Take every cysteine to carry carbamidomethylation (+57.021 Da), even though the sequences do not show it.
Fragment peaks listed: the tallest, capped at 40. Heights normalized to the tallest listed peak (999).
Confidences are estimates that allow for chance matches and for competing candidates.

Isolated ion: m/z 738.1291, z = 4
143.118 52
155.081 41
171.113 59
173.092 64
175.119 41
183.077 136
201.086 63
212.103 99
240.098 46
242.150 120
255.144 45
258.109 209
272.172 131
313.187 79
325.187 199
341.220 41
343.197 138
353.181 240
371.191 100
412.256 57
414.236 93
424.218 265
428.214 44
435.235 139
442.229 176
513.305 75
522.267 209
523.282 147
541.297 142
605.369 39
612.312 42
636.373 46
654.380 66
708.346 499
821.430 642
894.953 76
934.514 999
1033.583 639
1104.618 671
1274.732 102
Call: IYAENPFLGGVPSTGLLGHVEWPEGPGR (possible)
Precursor neutral mass: 2948.487 Da
Peak labels: 175.119 (y1+), 612.312 (y6+), 894.953 (y17++)
Probably co-isolated: EAGLAVIIWSYPR, charge 2, m/z 737.91; its peaks: 201.086 (b2+), 258.109 (b3+), 272.172 (y2+), 371.191 (b4+), 435.235 (y3+), 442.229 (b5+), 522.267 (y4+), 541.297 (b6+), 654.380 (b7+), 708.346 (y5+), 821.430 (y6+), 934.514 (y7+), 1033.583 (y8+), 1104.618 (y9+), 1274.732 (y11+)

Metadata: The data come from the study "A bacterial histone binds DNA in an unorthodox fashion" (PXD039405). The sample: organism: Bdellovibrio bacteriovorus; material: cells; extract: whole cell extract; method: Q Exactive, HCD, 120 min gradient. Enzymatic digestion was performed using trypsin. Fragmentation = HCD.